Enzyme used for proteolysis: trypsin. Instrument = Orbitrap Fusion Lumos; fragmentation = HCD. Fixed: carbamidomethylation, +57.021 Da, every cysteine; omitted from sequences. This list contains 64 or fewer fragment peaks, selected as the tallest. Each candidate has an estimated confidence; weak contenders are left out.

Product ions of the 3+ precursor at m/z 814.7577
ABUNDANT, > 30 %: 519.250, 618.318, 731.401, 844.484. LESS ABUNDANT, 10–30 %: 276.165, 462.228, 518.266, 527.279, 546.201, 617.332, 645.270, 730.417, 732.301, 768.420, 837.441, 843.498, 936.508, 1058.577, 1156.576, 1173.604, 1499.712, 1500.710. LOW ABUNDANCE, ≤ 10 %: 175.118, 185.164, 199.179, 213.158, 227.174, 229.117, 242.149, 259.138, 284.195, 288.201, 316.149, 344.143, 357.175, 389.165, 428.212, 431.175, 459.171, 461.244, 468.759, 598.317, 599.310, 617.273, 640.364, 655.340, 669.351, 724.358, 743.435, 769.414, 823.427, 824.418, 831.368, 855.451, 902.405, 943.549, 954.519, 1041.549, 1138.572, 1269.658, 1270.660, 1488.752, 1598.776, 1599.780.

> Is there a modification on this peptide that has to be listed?
Yep: deamidation on Q22.

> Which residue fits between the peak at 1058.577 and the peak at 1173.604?
Observed 115.027, residue mass 115.027, matched to aspartate (D).

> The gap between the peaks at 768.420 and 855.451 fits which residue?
Subtraction gives 87.031, which matches the residue mass of serine (S) (87.032).

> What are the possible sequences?
1) VALQDAGLSVSDIDDVILVGGQ[Deamidated]TR	95%

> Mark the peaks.
y1 at 175.118 | y2 at 276.165 | y4 at 462.228 | y5 at 519.250 | y6 at 618.318 | y7 at 731.401 | y8 at 844.484 | y9 at 943.549 | y10 at 1058.577 | y11 at 1173.604 | y14 at 1488.752 | b3 at 284.195 | b5 at 527.279 | b6 at 598.317 | b7 at 655.340 | b8 at 768.420 | b9 at 855.451 | b10 at 954.519 | b11 at 1041.549 | b12 at 1156.576 | b13 at 1269.658 | b15 at 1499.712 | b16 at 1598.776 | y2-NH3 at 259.138 | b9-H2O at 837.441 | b10-H2O at 936.508 | b12-H2O at 1138.572 | int VI-CO at 185.164 | int IL-CO at 199.179 | int VI at 213.158 | int IL at 227.174 | int DI at 229.117 | int LQ at 242.149 | int SDI at 316.149 | int DID at 344.143 | int LQD at 357.175 | int SVSD at 389.165 | int ALQD at 428.212 | int SDID at 431.175 | int DIDD at 459.171 | b13 13C at 1270.660 | b15 13C at 1500.710

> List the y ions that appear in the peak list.
y1, y2, y4, y5, y6, y7, y8, y9, y10, y11 and y14.

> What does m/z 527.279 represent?
The peak at m/z 527.279 comes from b5, that is, the first 5 residues (VALQD), charge 1+.

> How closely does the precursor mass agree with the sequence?
Theory gives m/z 814.7623; the error is then -5.6 ppm.

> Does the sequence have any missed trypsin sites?
None present.